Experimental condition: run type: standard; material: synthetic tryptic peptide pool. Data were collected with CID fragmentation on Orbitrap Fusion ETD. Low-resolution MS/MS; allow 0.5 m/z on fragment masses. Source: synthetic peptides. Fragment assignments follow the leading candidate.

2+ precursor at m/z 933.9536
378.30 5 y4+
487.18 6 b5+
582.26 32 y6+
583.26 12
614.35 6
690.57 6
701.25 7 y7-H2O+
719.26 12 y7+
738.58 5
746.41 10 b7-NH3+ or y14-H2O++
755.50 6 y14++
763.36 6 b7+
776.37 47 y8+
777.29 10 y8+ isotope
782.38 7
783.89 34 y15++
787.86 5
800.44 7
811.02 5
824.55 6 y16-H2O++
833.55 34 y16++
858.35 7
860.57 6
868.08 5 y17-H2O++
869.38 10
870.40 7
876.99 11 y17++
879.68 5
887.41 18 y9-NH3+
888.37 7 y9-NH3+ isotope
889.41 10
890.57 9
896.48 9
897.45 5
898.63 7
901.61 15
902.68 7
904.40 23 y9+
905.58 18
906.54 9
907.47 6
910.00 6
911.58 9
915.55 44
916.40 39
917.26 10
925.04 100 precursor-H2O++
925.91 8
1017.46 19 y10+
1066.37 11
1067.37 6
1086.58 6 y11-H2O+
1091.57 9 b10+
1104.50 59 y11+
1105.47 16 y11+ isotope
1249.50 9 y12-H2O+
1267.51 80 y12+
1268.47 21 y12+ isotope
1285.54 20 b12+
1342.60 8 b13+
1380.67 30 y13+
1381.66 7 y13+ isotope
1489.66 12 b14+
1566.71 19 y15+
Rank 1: NSVGEIYSLQGHGFGSSK 99%
Mods: none; Chemical formula: C81H123N23O28; Mass error: +1.0 ppm; Share of listed intensity explained: 69%; Backbone bonds with an ion: 14 of 17; Observed mass: 1865.893 Da; Termini: one end was not made by the enzyme; Order not shown by the fragments: G15-K18